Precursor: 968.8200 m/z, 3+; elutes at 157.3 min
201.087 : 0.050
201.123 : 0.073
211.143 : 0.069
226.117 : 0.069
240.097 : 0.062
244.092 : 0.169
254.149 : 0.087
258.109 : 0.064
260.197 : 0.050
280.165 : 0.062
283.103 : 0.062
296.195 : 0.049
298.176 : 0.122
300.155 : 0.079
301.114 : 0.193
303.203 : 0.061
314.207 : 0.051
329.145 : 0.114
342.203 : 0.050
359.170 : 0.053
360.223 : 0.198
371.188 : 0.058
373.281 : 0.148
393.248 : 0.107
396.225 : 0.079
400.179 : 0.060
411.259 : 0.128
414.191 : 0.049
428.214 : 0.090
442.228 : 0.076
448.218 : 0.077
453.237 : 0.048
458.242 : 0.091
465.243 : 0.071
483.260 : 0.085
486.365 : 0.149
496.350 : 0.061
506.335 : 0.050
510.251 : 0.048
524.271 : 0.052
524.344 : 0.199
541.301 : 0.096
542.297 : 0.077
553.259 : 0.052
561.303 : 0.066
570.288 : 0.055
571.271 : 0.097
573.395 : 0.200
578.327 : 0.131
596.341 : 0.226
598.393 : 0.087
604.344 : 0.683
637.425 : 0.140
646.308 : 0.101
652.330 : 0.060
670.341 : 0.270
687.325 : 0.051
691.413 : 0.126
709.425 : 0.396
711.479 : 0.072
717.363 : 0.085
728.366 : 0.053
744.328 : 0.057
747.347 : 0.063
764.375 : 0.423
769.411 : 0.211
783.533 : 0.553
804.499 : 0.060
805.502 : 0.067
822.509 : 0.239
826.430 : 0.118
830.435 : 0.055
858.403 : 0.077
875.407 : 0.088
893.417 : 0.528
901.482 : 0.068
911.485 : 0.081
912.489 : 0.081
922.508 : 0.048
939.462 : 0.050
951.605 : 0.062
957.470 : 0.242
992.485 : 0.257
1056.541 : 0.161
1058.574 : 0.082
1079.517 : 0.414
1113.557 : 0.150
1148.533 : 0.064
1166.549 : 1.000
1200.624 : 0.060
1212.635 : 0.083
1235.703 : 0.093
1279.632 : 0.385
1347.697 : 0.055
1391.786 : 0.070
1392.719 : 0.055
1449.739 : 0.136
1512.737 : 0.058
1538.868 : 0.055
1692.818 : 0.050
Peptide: VAEQLEVGMVGVNEGLISSVEC(+57.02)PFGGVK [99%]
Elemental formula: C126H206N32O42S2
Precursor error: -0.9 ppm
Bonds covered: 22 of 27
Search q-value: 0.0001
From protein: Succinate-semialdehyde dehydrogenase, mitochondrial (Aldh5a1, Q8BWF0)
Organism: Mus musculus
Order not shown by the fragments: V1-E3, N13-E14, G26-K28
What each peak is: 1166.549: y_11+ | 604.344: y_6+ | 893.417: y_8+ | 764.375: y_7+ | 1079.517: y_10+ | 1279.632: y_12+ | 670.341: b_6+ | 992.485: y_9+ | 957.470: b_9+ | 769.411: b_7+ | 360.223: y_4+ | 301.114: internal NEG | 244.092: internal NE | 1056.541: b_10+ | 1113.557: b_11+ | 1449.739: y_14+ | 826.430: b_8+ | 329.145: internal AEQ | 541.301: b_5+ | 458.242: internal PFGGV | 428.214: b_4+ | 875.407: y_8-H2O+ | 254.149: y_5++ | 1212.635: b_12+ | 300.155: b_3+ | 442.228: internal AEQL | 201.123: internal IS | 1148.533: y_11-H2O+ | 258.109: internal EQ | 747.347: y_7-NH3+ | 283.103: internal NEG-H2O | 240.097: internal EQ-H2O | 303.203: y_3+ | 652.330: b_6-H2O+ | 1512.737: b_15+ | 1392.719: y_13+ | 359.170: internal PFGG | 524.271: b_5-NH3+ | 314.207: internal LIS | 939.462: b_9-H2O+ | 1692.818: y_16+ | 342.203: internal LEV | 201.087: internal AE | 296.195: internal LIS-H2O

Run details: The sample is from Mus musculus. Conditions of this sample: genotype: wild type. Digestion was done with trypsin. Instrument: Q Exactive Plus (fragmentation by HCD).